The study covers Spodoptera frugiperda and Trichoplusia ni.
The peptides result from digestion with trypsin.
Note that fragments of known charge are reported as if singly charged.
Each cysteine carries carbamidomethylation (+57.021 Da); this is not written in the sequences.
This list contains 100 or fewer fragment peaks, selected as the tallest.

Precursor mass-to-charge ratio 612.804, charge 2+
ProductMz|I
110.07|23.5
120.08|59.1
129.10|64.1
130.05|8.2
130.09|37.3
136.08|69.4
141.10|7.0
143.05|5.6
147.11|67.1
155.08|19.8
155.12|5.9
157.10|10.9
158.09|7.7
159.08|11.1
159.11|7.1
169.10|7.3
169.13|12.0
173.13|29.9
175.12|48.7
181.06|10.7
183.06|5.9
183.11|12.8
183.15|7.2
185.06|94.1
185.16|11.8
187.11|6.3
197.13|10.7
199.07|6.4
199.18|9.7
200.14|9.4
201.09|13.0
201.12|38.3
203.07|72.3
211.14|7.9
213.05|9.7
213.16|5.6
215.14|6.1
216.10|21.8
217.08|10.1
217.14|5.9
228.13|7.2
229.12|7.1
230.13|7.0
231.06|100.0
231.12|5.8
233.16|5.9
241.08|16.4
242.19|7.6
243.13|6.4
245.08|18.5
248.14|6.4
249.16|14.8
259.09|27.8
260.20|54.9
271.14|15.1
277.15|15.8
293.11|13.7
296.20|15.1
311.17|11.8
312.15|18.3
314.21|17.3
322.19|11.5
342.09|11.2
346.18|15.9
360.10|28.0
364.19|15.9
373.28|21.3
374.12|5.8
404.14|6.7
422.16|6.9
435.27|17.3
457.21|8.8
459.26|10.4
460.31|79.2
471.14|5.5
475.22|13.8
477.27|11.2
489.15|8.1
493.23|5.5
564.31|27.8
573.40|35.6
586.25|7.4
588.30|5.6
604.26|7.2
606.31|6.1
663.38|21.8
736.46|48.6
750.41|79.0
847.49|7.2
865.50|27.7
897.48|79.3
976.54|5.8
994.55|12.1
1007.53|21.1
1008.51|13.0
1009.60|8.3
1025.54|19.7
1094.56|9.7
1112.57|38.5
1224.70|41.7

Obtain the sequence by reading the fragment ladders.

The precursor sits at m/z 612.804 with charge 2+, so the neutral mass is 1223.593 Da.

The y series is read from the C-terminus and starts from water plus a proton (19.018):
y1 147.11: +128.09 = K
y2 260.20: +113.09 = L/I
y3 373.28: +113.08 = L/I
y4 460.31: +87.03 = S
y5 573.40: +113.09 = L/I
y6 736.46: +163.06 = Y
y7 865.50: +129.04 = E
y8 994.55: +129.05 = E
The whole peptide (MH+) lies 230.05 above the last y ion, matching a mass that would fit D + D

b ladder (N-terminus first), start = proton (1.007):
b2 231.06: +230.05 = a mass that would fit D + D
b3 360.10: +129.04 = E
b4 489.15: +129.05 = E

That gives [230.05 Da]EEYLSLLK; these steps do not settle the rest. Mass does not tell L from I, so L stands for either.

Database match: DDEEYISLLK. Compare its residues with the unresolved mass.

DD accounts for the 230.05 gap (calc. 230.054).
Total: 1223.592 Da calculated, 1223.593 Da from the precursor.

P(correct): 99%
Explained peaks: 147.11 -> y1 | 260.20 -> y2 | 373.28 -> y3 | 460.31 -> y4 | 573.40 -> y5 | 736.46 -> y6 | 865.50 -> y7 | 994.55 -> y8 | 231.06 -> b2 | 360.10 -> b3 | 489.15 -> b4 | 129.10 -> y1-H2O | 130.09 -> y1-NH3 | 242.19 -> y2-H2O | 847.49 -> y7-H2O | 976.54 -> y8-H2O | 213.05 -> b2-H2O | 342.09 -> b3-H2O | 471.14 -> b4-H2O | 203.07 -> a2 | 296.20 -> internal-ISL-H2O | 314.21 -> internal-ISL | 346.18 -> internal-YIS-H2O | 364.19 -> internal-YIS | 374.12 -> internal-DEE | 404.14 -> internal-EEY-H2O | 422.16 -> internal-EEY | 477.27 -> internal-YISL | 493.23 -> internal-EYIS | 136.08 -> Imm-Y